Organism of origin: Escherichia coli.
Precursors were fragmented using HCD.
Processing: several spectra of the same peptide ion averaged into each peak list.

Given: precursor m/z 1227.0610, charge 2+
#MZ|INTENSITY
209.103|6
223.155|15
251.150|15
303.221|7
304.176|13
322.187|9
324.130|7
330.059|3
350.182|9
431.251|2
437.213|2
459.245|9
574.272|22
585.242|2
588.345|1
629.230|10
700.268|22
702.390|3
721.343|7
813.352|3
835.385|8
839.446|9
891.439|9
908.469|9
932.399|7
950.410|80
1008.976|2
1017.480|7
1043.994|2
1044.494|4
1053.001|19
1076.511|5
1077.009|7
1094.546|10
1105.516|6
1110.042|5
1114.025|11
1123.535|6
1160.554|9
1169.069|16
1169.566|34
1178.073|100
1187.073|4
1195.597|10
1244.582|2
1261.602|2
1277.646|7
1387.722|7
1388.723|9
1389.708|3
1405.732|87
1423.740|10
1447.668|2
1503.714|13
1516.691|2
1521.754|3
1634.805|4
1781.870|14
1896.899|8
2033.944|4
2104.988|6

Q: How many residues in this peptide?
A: It contains 20 residues.

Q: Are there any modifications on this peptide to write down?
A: Yes, specifically phosphorylation on S13.

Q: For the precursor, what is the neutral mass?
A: Multiplying (m/z − 1.00728) by 2 gives a neutral mass of 2452.107 Da.

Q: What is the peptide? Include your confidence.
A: HIAHDFNDPLTWS(ph)HNRVEGK - 99%

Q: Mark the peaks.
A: y5 at 588.345 | y6 at 702.390 | y7 at 839.446 | y12 at 1503.714 | b2 at 251.150 | b3 at 322.187 | b4 at 459.245 | b5 at 574.272 | b6 at 721.343 | b7 at 835.385 | b8 at 950.410 | b10 at 1160.554 | b11 at 1261.602 | b12 at 1447.668 | y8-H3PO4 at 908.469 | y9-H3PO4 at 1094.546 | y10-H3PO4 at 1195.597 | y12-H3PO4 at 1405.732 | y14-H3PO4 at 1634.805 | y15-H3PO4 at 1781.870 | y15-H3PO4++ at 891.439 | y16-H3PO4 at 1896.899 | y17-H3PO4 at 2033.944 | y17-H3PO4++ at 1017.480 | y18-H3PO4 at 2104.988 | y18-H3PO4++ at 1053.001 | b3-H2O at 304.176 | b8-H2O at 932.399 | b13-H3PO4 at 1516.691 | b18-H3PO4++ at 1076.511 | a2 at 223.155 | a4 at 431.251 | parent-H3PO4++ at 1178.073 | int(AH) at 209.103 | int(AHD) at 324.130 | int(IAHD) at 437.213 | b18-H3PO4++ isotope at 1077.009